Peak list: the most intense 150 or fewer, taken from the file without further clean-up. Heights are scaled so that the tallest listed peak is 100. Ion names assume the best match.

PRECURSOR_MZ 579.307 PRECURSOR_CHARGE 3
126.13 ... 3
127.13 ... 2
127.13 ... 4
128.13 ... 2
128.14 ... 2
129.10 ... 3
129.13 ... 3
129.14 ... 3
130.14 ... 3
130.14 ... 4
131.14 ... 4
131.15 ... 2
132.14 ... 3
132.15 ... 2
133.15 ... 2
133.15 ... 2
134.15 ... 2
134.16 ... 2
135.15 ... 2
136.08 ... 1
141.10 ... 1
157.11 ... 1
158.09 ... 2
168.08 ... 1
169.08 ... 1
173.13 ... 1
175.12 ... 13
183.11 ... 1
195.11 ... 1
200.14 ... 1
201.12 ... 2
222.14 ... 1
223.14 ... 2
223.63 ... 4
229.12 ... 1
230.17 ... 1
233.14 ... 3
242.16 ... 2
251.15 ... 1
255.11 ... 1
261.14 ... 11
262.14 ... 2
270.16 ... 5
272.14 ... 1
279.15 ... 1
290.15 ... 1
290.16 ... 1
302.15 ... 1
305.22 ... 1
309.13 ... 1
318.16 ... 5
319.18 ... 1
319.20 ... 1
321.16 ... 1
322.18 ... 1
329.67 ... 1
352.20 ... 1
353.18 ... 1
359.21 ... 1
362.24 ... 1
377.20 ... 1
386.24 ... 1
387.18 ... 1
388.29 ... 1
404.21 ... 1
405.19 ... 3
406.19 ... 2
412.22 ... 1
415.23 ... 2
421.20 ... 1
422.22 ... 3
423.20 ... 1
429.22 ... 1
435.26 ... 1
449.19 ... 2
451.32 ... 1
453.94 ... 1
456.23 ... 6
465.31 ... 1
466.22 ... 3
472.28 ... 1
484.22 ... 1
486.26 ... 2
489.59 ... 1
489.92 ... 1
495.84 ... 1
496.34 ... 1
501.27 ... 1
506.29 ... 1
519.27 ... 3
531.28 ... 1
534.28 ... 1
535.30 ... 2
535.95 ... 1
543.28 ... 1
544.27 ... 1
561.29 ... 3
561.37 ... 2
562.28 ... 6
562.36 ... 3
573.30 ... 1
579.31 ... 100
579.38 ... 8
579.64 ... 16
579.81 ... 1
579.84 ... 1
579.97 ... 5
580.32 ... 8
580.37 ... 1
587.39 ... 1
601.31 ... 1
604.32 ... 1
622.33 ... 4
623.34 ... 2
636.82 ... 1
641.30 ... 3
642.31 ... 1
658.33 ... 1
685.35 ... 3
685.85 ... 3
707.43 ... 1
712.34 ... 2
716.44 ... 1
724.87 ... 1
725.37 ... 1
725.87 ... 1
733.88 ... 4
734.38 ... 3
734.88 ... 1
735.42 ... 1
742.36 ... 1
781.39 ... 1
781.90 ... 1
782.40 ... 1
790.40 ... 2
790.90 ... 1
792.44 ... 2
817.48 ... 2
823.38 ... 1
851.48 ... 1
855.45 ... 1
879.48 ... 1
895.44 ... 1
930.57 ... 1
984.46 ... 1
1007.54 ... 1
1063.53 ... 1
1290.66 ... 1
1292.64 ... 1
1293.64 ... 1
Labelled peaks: 126.13 (reporter ion), 127.13 (reporter ion), 127.13 (reporter ion), 128.13 (reporter ion), 128.14 (reporter ion), 129.13 (reporter ion), 129.14 (reporter ion), 130.14 (reporter ion), 130.14 (reporter ion), 131.14 (reporter ion), 131.15 (reporter ion), 132.14 (reporter ion), 132.15 (reporter ion), 133.15 (reporter ion), 133.15 (reporter ion), 134.15 (reporter ion), 134.16 (reporter ion), 135.15 (reporter ion), 157.11 (y1-H2O), 158.09 (y1-NH3), 175.12 (y1), 223.63 (y3++), 242.16 (a2), 270.16 (b2), 272.14 (y2-H2O), 290.15 (y2), 321.16 (y5-NH3++), 329.67 (y5++), 353.18 (PPAS internal), 359.21 (b7-H2O++), 484.22 (PDRD internal), 489.59 (y14+++), 489.92 (y14+++ iso1), 535.30 (b5), 573.30 (precursor-H2O+++), 601.31 (y11++), 604.32 (b6-H2O), 622.33 (b6), 623.34 (b6 iso1), 636.82 (y12++), 641.30 (y5-NH3), 642.31 (y5-NH3 iso1), 658.33 (y5), 685.35 (y13++), 685.85 (y13++ iso1), 707.43 (a7), 712.34 (y6-NH3), 724.87 (y14-H2O++), 725.37 (y14-H2O++ iso1), 725.87 (y14-H2O++ iso2), 733.88 (y14++), 734.38 (y14++ iso1), 734.88 (y14++ iso2), 735.42 (b7), 781.39 (b15++), 781.90 (b15++ iso1), 782.40 (b15++ iso2), 792.44 (b8), 851.48 (a9), 879.48 (b9), 984.46 (y9-NH3), 1007.54 (b10), 1290.66 (b13)
Suggested sequence: (ac)-ARPPASLGSQAPDRDR
P(correct): 0.90
Other candidates: -
Chemical formula: C71H118N26O25; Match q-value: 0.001; Residues the ladder does not order: A1-R2, P12-D13

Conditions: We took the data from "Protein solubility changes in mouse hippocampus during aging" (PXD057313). Organism(s): Mus musculus. Sample details: run type: fraction series; material: hippocampus; fraction: 7. For digestion, trypsin was used. Data were collected with HCD fragmentation on Orbitrap Exploris 480.